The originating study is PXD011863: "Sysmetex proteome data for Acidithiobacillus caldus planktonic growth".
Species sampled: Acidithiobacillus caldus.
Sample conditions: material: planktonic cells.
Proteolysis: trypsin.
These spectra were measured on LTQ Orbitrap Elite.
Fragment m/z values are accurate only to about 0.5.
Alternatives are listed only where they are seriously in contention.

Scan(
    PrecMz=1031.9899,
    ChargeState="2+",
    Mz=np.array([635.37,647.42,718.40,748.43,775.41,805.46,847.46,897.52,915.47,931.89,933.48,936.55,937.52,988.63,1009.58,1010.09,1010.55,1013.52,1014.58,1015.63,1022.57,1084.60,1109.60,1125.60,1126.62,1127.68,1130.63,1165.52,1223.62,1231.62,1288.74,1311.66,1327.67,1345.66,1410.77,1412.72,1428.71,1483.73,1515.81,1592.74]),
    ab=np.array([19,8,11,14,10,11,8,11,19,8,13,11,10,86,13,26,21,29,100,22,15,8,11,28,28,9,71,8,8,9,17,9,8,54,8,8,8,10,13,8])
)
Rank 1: VDAMMGIGGTPEGVISAC[Carbamidomethyl]AAR [good]
Modifications: carbamidomethylation on C18 | Calculated monoisotopic mass: 2061.9646 Da | Precursor mass error: +0.3 ppm | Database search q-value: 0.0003 | Order taken from the database: V1-I7, P11-G13, S16-R21
Fragment matches: 635.37 = y6, 748.43 = y7, 847.46 = y8, 1130.63 = y11, 1231.62 = y12, 1288.74 = y13, 1345.66 = y14, 718.40 = b7, 775.41 = b8, 933.48 = b10, 1428.71 = b15, 1327.67 = y14-H2O, 915.47 = b10-H2O, 1410.77 = b15-H2O, 1515.81 = y16 or b16